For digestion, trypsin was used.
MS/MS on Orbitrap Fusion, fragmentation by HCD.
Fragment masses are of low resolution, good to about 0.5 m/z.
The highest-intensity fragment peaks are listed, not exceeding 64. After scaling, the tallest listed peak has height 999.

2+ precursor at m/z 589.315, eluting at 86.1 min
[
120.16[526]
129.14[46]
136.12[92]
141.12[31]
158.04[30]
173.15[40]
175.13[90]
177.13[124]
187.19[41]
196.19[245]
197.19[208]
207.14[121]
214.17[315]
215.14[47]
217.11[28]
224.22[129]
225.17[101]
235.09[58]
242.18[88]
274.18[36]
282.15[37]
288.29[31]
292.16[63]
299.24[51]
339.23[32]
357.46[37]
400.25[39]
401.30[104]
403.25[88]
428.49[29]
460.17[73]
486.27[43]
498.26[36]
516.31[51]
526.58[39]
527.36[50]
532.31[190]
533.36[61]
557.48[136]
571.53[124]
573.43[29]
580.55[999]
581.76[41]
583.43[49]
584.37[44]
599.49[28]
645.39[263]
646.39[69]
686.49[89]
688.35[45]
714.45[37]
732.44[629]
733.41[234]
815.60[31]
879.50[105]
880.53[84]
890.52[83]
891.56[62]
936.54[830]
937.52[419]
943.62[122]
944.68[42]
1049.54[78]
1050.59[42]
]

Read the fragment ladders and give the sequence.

The precursor m/z of 589.315 at charge 2+ translates to a neutral mass of 1176.615 Da.

With water plus a proton (19.018) as the starting point, the y ladder from the C-terminus reads:
y1 175.13: +156.11 = R
y2 288.29: +113.16 = L/I
y3 403.25: +114.96 = a gap consistent with D
y4 532.31: +129.06 = E
y5 645.39: +113.08 = L/I
y6 732.44: +87.05 = S
y7 879.50: +147.06 = F
y8 936.54: +57.04 = G
y9 1049.54: +113.00 = L/I
Last y -> MH+ (whole peptide): 128.08 = K/Q

b series, read from the N-terminus, starting from a proton (1.007):
b2 242.18: +241.17 = a gap that could be K/Q + L/I
b3 299.24: +57.06 = G
b 646.39: +347.15 = a gap, not read here
b 890.52: +244.13 = a gap that could be D + E, or F + P, or L/I + M, or M(+15.99) + P
MH+ - H2O - last b ion: 269.09 = a gap that could be L/I + R

What the steps support is (K/Q)LGFSLE(114.96 Da)LR; they leave the rest open. Read L as L or I.

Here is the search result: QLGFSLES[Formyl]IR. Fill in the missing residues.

The gap of 114.96 is S[Formyl], calculated 115.027.
Total: 1176.614 Da calculated, 1176.615 Da from the precursor.

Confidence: very likely, 90%
Peak assignments: 120.16 is F immonium; 158.04 is y1-NH3; 175.13 is y1; 214.17 is a2; 224.22 is b2-H2O; 242.18 is b2; 282.15 is b3-NH3; 288.29 is y2; 299.24 is b3; 403.25 is y3; 516.31 is b5-NH3; 532.31 is y4; 580.55 is precursor-H2O++; 645.39 is y5; 646.39 is b6; 714.45 is y6-H2O; 732.44 is y6; 733.41 is y6 isotope; 879.50 is y7; 890.52 is b8; 936.54 is y8; 937.52 is y8 isotope; 1049.54 is y9; 1050.59 is y9 isotope